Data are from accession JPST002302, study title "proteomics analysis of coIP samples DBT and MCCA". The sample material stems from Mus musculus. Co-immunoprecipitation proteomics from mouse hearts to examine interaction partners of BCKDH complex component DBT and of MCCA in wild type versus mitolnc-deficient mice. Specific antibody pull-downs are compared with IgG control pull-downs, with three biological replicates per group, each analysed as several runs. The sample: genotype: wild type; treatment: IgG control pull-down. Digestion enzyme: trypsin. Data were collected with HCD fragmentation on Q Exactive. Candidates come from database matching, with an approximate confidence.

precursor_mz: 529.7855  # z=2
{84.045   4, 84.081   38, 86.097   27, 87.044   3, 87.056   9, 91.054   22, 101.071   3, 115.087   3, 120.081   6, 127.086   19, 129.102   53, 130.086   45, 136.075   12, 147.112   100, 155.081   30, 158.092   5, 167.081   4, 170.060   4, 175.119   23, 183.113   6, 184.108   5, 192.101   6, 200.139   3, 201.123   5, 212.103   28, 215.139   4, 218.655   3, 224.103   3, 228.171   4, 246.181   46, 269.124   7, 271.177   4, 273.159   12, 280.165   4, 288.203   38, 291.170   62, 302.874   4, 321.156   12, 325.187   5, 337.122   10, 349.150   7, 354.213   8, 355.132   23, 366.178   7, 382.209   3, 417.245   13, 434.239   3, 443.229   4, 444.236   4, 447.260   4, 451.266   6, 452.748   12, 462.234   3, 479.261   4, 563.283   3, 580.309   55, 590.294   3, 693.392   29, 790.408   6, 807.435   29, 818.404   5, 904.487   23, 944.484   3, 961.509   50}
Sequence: PGPNIYELR
Assignment confidence: probable
Molecular formula: C48H75N13O14
Matched intensity: 48%
Bond coverage: 8 of 8
Annotated peaks: imm. E-H2O = 84.045, imm. L/I = 86.097, imm. N = 87.056, a2 = 127.086, imm. Y = 136.075, b2 = 155.081, y1-NH3 = 158.092, y1 = 175.119, internal-PN-CO = 184.108, internal-PN = 212.103, internal-GPN = 269.124, y2-NH3 = 271.177, y2 = 288.203, internal-PNI = 325.187, b4-NH3 = 349.150, b4 = 366.178, internal-GPNI = 382.209, y3 = 417.245, y7-NH3++ = 444.236, a5 = 451.266, y7++ = 452.748, b5-NH3 = 462.234, b5 = 479.261, y4-NH3 = 563.283, y4 = 580.309, y5 = 693.392, y6-NH3 = 790.408, y6 = 807.435, y7 = 904.487, y8-NH3 = 944.484, y8 = 961.509